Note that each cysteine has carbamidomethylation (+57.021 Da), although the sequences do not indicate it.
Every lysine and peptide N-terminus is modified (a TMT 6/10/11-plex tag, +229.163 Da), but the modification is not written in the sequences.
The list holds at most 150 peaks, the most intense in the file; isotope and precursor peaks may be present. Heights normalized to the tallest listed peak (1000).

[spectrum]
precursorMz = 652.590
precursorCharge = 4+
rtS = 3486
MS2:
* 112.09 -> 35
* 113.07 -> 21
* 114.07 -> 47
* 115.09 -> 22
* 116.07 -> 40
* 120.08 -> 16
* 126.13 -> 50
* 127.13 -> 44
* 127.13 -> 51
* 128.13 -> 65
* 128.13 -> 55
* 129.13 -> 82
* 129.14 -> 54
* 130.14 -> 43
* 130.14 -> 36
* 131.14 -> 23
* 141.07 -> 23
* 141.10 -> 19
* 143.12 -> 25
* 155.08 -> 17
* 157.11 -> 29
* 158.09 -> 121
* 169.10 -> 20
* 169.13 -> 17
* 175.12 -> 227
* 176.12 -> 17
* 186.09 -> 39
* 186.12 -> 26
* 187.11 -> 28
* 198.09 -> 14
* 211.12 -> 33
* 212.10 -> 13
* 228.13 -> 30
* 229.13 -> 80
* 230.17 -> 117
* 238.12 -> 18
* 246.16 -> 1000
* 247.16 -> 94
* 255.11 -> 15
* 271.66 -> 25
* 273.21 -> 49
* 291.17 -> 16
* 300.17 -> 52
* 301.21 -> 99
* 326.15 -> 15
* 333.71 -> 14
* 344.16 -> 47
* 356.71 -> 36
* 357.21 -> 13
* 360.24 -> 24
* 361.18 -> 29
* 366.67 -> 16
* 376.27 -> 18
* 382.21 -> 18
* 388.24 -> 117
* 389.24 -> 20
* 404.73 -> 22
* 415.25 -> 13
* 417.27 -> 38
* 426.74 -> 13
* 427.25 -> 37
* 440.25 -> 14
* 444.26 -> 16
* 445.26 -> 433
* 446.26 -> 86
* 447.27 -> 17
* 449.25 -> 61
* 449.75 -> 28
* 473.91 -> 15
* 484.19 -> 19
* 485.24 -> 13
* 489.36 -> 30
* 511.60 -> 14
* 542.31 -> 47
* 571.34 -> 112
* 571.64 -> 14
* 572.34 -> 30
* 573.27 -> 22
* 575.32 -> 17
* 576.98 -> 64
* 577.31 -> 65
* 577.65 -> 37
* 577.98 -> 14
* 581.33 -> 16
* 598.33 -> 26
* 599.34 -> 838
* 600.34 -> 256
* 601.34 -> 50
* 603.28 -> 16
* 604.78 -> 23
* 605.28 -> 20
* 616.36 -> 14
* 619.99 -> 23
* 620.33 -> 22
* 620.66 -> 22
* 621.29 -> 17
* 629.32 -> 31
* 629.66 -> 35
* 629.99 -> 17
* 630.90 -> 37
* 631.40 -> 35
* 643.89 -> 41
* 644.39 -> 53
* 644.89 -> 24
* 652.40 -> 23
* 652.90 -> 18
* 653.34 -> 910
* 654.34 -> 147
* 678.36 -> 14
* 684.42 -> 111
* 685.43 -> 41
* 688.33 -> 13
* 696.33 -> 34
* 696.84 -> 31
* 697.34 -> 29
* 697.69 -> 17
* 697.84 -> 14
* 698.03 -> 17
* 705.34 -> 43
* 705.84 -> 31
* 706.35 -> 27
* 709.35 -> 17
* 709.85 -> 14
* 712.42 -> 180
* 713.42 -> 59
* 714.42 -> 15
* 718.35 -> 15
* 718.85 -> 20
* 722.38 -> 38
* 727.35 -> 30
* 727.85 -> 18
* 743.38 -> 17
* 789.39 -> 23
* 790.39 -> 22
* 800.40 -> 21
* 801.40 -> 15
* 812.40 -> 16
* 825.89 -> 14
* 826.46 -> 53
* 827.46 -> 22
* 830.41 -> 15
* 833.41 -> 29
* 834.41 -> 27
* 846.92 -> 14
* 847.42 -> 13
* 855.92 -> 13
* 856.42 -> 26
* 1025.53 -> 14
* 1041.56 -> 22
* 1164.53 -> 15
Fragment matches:
  175.12 y(1)
  246.16 y(2)
  361.18 y(3)
  575.32 y(5)
  722.38 y(6)
  727.35 y(13)^2
  855.92 y(16)^2
  301.21 b(1)
  388.24 b(2)
  445.26 b(3)
  542.31 b(4)
  599.34 b(5)
  712.42 b(6)
  826.46 b(7)
  1041.56 b(10)
  157.11 y(1)-H2O
  158.09 y(1)-NH3
  229.13 y(2)-NH3
  344.16 y(3)-NH3
  718.35 y(13)-H2O^2
  718.85 y(13)-NH3^2
  846.92 y(16)-H2O^2
  427.25 b(3)-H2O
  581.33 b(5)-H2O
  273.21 a(1)
  360.24 a(2)
  417.27 a(3)
  571.34 a(5)
  684.42 a(6)
  141.10 int(PA-CO)
  155.08 int(GP)
  169.10 int(PA)
  186.09 int(NA)
  212.10 int(GPG)
  228.13 int(LN)
  382.21 int(PGLN)
  112.09 imm(R-NH3)
  120.08 imm(F)
  230.17 cleaved tag
  126.13 reporter ion
  127.13 reporter ion
  127.13 reporter ion
  128.13 reporter ion
  128.13 reporter ion
  129.13 reporter ion
  129.14 reporter ion
  130.14 reporter ion
  130.14 reporter ion
  131.14 reporter ion
  176.12 y(1) isotope
  247.16 y(2) isotope
  389.24 b(2) isotope
  446.26 b(3) isotope
  447.27 b(3) 2nd isotope
  572.34 a(5) isotope
  600.34 b(5) isotope
  601.34 b(5) 2nd isotope
  685.43 a(6) isotope
  713.42 b(6) isotope
  714.42 b(6) 2nd isotope
  727.85 y(13)^2 isotope
  827.46 b(7) isotope
  847.42 y(16)-H2O^2 isotope
  856.42 y(16)^2 isotope
First choice: ASGPGLNASGIPASLPVEFTIDAR + a potassium ion in place of a proton (+37.956 Da) (site open)
Probability correct: 0.90
Source protein: Filamin-C (Flnc, Q8VHX6)
Protein's organism: Mus musculus
Neutral mass: 2606.331 Da

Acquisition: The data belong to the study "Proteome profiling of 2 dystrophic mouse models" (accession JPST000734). The sample was obtained from Mus musculus. Recorded for this sample: strain: C57BL/6 background; material: tibialis anterior muscle; health: mixed: healthy and Duchenne muscular dystrophy models; multiplexed genotypes: wild type, mdx, mdx52 (3 mice each); fraction: IEF fraction 42. Digested with trypsin. The instrument was Q Exactive, and the fragmentation method was HCD.